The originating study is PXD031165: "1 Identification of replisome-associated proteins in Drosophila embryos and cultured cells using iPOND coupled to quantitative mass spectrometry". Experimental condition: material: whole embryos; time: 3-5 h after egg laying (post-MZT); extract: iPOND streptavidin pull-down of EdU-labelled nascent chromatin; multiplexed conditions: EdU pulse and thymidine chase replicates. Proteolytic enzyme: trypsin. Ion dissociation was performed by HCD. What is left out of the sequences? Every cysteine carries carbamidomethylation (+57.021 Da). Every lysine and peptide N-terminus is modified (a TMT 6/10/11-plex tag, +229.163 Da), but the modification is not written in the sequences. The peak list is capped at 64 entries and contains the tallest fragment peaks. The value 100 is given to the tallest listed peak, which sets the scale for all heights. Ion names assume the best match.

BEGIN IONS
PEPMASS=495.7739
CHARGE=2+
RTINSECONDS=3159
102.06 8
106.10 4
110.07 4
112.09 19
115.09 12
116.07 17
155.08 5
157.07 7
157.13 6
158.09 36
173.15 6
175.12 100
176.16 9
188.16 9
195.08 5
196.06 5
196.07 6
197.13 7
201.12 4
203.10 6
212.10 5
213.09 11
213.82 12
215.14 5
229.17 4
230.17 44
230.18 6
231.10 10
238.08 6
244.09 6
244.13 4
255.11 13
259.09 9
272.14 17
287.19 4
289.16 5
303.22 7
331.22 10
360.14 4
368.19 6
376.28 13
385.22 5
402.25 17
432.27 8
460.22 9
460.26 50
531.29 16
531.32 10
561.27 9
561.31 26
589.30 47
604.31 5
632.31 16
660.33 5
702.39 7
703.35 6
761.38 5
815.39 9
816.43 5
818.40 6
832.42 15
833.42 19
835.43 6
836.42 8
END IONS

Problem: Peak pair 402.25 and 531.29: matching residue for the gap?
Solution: With a residue mass of 129.04, glutamate (E) matches the gap of 129.04.

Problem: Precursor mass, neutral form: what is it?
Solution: Result 989.533 Da; calc: (m/z − 1.00728) × 2.

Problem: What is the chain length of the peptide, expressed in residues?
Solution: It has 7 residues.

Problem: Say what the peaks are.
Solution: [(175.12, "y1"), (402.25, "y4"), (531.29, "y5"), (331.22, "b1"), (460.26, "b2"), (589.30, "b3"), (816.43, "b6"), (158.09, "y1-17"), (385.22, "y4-17"), (303.22, "a1"), (432.27, "a2"), (561.31, "a3"), (231.10, "int EE-28"), (259.09, "int EE"), (102.06, "immonium E"), (112.09, "immonium R-17"), (230.17, "tag ion")]

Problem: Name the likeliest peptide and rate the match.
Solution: TEEAGVR
Confidence: 0.95